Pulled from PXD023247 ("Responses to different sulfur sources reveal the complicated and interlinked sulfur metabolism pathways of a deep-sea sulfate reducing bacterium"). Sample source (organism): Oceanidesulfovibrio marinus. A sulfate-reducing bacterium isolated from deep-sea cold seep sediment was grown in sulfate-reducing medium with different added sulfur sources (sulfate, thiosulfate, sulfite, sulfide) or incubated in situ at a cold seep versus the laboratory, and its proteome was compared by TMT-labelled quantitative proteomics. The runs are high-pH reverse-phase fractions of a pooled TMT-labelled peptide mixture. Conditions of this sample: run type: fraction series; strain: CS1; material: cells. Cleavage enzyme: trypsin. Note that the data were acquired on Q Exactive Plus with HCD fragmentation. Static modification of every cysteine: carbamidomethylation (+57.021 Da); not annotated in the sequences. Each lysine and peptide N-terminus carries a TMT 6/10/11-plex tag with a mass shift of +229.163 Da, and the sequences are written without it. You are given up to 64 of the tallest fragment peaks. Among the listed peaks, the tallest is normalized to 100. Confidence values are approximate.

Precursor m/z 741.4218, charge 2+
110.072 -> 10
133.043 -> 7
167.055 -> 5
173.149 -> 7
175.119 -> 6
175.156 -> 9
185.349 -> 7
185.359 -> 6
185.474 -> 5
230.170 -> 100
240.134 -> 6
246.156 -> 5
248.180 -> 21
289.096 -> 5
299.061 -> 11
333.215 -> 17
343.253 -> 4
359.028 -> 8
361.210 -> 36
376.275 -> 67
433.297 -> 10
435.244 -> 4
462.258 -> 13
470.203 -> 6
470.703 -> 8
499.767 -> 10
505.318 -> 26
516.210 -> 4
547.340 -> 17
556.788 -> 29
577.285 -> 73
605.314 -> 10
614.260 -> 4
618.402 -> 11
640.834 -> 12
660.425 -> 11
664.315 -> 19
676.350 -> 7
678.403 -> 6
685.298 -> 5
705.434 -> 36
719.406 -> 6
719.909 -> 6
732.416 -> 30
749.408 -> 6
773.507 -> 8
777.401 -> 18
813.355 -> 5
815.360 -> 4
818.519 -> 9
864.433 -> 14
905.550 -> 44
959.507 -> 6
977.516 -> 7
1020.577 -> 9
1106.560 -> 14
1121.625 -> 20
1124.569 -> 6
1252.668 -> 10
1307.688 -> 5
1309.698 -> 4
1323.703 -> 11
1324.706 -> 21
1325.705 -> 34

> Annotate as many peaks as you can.
376.275 is y1+ +K, 505.318 is y2+ +E, 618.402 is y3+ +I, 705.434 is y4+ +S, 818.519 is y5+ +I, 905.550 is y6+ +S, 1020.577 is y7+ +D, 1121.625 is y8+ +T, 361.210 is b1+ +M, 462.258 is b2+ +T, 577.285 is b3+ +D, 664.315 is b4+ +S, 777.401 is b5+ +I, 864.433 is b6+ +S, 977.516 is b7+ +I, 1106.560 is b8+ +E, 959.507 is b7-H2O+, 333.215 is a1+, 749.408 is a5+, 732.416 is p-H2O++, 230.170 is cleaved tag

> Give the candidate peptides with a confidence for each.
#1 MTDSISIEK (confidence 99%)

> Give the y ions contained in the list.
y1, y2, y3, y4, y5, y6, y7 and y8.

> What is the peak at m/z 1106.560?
The peak at m/z 1106.560 is assigned to b8+, which represents the first 8 residues (MTDSISIE), charge 1+.